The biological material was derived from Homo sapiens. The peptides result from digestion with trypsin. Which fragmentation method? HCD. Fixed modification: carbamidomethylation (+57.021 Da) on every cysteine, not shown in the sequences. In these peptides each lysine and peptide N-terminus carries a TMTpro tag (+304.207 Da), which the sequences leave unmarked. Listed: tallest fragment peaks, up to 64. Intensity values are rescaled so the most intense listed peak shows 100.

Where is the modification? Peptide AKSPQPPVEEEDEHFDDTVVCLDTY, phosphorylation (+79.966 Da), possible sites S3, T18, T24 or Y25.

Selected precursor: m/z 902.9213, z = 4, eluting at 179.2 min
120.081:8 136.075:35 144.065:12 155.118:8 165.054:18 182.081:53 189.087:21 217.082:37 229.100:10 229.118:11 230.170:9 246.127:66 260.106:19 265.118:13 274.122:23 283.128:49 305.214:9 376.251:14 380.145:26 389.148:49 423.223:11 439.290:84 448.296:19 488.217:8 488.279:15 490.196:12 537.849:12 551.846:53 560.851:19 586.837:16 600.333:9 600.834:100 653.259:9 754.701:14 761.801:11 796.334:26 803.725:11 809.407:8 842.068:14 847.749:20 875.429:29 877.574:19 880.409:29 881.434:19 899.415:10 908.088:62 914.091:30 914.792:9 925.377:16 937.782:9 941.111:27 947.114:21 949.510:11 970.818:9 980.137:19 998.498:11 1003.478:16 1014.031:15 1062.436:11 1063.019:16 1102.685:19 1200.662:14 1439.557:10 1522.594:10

It is on S3, making the peptide AKS(+79.97)PQPPVEEEDEHFDDTVVCLDTY. The site that agrees with b5 2+ at 600.834, b17 3+ at 880.409 and b13 2+ at 1063.019 is S3 and not T18. With the modification on S3 there is a fit to y2 at 283.128, b5 2+ at 600.834 and b18 3+ at 914.091; with it on T24 there is not. Supporting ion data: y1 at 182.081, y2 at 283.128 and b5 2+ at 600.834. Fit: S3, not Y25.

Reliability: 0.99
Fragment annotation: 600.834 (b5 2+) | 439.290 (b3-H3PO4 2+) | 246.127 (CL-CO internal) | 182.081 (y1) | 551.846 (b5-H3PO4 2+) | 283.128 (y2) | 389.148 (CLD internal) | 217.082 (DT internal) | 136.075 (immonium Y) | 914.091 (b18 3+) | 880.409 (b17 3+) | 380.145 (y3-H2O) | 274.122 (CL internal) | 947.114 (b19 3+) | 189.087 (DT-CO internal) | 260.106 (VC internal) | 877.574 (b3-H3PO4) | 980.137 (b20 3+) | 1102.685 (b5-H3PO4) | 1063.019 (b13 2+) | 488.279 (b3 2+) | 1014.031 (b13-H3PO4 2+) | 754.701 (b14 3+) | 1200.662 (b5) | 842.068 (b16 3+) | 376.251 (b1) | 265.118 (y2-H2O) | 490.196 (CLDT internal) | 998.498 (b12 2+) | 229.118 (VE internal) | 949.510 (b12-H3PO4 2+) | 803.725 (b15 3+) | 423.223 (PPVE internal) | 653.259 (y5-H2O) | 305.214 (whole tag) | 120.081 (immonium F) | 488.217 (VCLD internal)